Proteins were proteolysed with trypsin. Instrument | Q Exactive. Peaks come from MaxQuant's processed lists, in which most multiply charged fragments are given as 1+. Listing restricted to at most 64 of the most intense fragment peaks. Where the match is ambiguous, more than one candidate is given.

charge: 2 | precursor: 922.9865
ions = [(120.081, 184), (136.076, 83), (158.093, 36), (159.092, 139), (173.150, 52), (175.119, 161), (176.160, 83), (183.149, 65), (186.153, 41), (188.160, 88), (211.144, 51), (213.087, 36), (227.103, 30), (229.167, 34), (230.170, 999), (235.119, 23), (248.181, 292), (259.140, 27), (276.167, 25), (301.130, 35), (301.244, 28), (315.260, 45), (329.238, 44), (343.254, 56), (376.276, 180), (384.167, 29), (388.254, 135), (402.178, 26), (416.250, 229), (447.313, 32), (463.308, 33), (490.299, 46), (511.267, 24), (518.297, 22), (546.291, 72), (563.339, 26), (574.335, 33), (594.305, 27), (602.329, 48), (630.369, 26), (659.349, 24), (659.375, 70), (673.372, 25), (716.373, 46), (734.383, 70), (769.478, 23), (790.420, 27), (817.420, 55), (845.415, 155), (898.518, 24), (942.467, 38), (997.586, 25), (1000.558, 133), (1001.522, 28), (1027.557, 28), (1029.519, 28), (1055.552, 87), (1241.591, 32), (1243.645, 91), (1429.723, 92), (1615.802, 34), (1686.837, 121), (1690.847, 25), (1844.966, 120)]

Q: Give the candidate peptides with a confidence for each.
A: (+229.16)-WWGGEPIWNTLTR, 0.99

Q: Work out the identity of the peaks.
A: {"230.170": "tag ion", "416.250": "b1", "175.119": "y1", "845.415": "b5", "159.092": "imm W", "388.254": "a1", "1000.558": "y8", "1844.966": "precursor", "1429.723": "y12", "1243.645": "y11", "1055.552": "b7", "817.420": "a5", "602.329": "b2", "716.373": "b4", "490.299": "y4", "942.467": "b6", "158.093": "y1-NH3", "301.130": "internal WGG", "574.335": "a2", "384.167": "internal WNT-H2O", "1027.557": "a7", "790.420": "y6", "259.140": "y2-NH3", "402.178": "internal WNT", "276.167": "y2", "511.267": "internal PIWN", "659.349": "b3"}

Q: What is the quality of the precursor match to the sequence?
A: m/z calculated: 922.9859. Resulting error: +0.7 ppm.

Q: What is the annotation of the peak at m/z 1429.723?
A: m/z 1429.723 is assigned as y12, that is, the last 12 residues (WGGEPIWNTLTR), charge 1+.

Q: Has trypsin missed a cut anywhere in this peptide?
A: Zero missed sites.

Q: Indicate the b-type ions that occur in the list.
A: b1, b2, b3, b4, b5, b6 and b7.